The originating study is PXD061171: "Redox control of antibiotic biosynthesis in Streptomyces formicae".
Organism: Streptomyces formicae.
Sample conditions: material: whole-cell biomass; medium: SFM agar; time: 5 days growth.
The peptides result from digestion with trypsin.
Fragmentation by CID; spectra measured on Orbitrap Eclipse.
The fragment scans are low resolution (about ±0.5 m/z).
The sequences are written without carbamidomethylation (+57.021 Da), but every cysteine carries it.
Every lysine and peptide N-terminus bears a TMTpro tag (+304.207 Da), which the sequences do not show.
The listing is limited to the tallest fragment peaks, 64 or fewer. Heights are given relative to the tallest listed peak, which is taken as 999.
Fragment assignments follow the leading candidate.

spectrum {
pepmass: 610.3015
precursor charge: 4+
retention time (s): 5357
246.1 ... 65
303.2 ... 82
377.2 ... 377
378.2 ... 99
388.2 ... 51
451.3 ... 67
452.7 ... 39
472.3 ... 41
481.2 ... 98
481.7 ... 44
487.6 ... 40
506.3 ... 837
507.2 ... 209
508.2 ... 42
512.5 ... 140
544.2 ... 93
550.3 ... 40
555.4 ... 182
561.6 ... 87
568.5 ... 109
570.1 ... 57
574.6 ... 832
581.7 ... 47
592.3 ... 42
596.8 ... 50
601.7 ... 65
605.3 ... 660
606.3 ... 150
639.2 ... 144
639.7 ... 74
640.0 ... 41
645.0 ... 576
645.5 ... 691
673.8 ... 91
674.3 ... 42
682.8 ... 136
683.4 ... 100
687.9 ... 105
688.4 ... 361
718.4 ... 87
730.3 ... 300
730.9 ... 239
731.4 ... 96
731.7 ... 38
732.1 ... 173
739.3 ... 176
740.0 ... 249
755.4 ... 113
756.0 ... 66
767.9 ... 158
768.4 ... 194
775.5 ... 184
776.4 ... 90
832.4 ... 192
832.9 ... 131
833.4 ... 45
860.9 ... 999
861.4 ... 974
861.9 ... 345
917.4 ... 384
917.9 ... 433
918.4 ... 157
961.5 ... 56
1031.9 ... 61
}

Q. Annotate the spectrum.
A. y2 (246.1); y5++ (303.2); y3 (377.2); y3 M+1 (378.2); y8++ (452.7); y9-H2O++ (472.3); y9++ (481.2); y4 (506.3); y4 M+1 (507.2); y5 (605.3); y5 M+1 (606.3); y12++ or b8++ (639.2); y18+++ or b9-H2O++ (673.8); b9++ (682.8); y6 (718.4); b10-H2O++ (730.3); b10++ (739.3); b11++ (767.9); y7 (775.5); y7 M+1 (776.4); b12++ (832.4); b13++ (860.9); b14++ (917.9); y9 (961.5)

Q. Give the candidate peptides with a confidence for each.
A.
1. DAYHEELDSIGEGLVEMAR 99%